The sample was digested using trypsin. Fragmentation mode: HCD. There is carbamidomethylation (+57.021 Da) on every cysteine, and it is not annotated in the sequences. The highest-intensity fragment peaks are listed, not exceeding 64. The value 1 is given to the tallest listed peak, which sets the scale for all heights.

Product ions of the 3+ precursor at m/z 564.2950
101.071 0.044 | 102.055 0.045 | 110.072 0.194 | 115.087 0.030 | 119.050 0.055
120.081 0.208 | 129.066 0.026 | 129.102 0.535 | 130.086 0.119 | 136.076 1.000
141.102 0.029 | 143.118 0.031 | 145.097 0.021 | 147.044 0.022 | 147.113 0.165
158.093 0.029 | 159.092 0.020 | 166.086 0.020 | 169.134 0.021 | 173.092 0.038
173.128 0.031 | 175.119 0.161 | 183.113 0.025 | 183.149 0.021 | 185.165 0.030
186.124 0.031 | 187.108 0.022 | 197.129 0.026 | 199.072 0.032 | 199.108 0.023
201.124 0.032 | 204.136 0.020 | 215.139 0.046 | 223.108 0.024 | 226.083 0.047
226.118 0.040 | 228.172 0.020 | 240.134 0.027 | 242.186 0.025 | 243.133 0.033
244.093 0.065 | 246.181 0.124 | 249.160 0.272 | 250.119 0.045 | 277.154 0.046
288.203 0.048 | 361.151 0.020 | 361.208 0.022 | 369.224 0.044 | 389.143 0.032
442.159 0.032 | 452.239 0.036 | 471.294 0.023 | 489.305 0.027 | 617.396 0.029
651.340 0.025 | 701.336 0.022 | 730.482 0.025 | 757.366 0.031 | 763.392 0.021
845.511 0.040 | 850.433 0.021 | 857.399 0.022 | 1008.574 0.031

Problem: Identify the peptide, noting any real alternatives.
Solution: YLENYYDLKKDVK
Chance of being right: 0.99

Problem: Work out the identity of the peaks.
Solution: 102.06 Imm-E, 129.10 y1-H2O, 130.09 y1-NH3, 136.08 Imm-Y, 147.11 y1, 215.14 int LE-CO, 226.08 int EN-H2O, 228.17 y2-H2O, 242.19 int LK, 243.13 int LE, 244.09 int EN, 246.18 y2, 249.16 a2, 277.15 b2, 361.21 y3, 442.16 int YYD, 471.29 y4-H2O, 489.31 y4, 617.40 y5, 730.48 y6, 845.51 y7, 1008.57 y8